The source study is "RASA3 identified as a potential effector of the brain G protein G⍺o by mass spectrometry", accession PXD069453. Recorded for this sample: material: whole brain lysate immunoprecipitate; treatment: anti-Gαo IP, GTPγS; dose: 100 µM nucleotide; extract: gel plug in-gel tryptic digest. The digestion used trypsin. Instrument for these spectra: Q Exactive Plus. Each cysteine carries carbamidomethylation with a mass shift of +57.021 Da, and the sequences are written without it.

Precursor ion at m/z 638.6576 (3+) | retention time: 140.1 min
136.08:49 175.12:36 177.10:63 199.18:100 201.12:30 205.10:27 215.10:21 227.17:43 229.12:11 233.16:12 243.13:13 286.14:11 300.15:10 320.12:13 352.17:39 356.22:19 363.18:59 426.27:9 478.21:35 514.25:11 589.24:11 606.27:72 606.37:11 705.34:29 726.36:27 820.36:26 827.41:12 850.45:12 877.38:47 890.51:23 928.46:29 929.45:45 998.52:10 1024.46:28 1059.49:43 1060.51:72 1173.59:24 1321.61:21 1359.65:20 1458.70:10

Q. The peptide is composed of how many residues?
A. Number of residues: 17.

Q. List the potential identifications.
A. GFFIKPTVFGDVQDGMR - almost certain, 99%

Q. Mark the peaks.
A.
m/z 175.12: y1
m/z 363.18: y3
m/z 478.21: y4
m/z 606.27: y5
m/z 705.34: y6
m/z 820.36: y7
m/z 877.38: y8
m/z 1024.46: y9
m/z 1321.61: y12
m/z 205.10: b2
m/z 352.17: b3
m/z 890.51: b8
m/z 589.24: y5-NH3
m/z 177.10: a2
m/z 201.12: TV internal
m/z 215.10: DV internal
m/z 320.12: FGD internal
m/z 426.27: KPTV internal

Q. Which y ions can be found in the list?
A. y1, y3, y4, y5, y6, y7, y8, y9 and y12.

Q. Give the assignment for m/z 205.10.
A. m/z 205.10 corresponds to b2, i.e. the first 2 residues (GF), charge 1+.

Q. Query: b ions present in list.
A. b2, b3 and b8.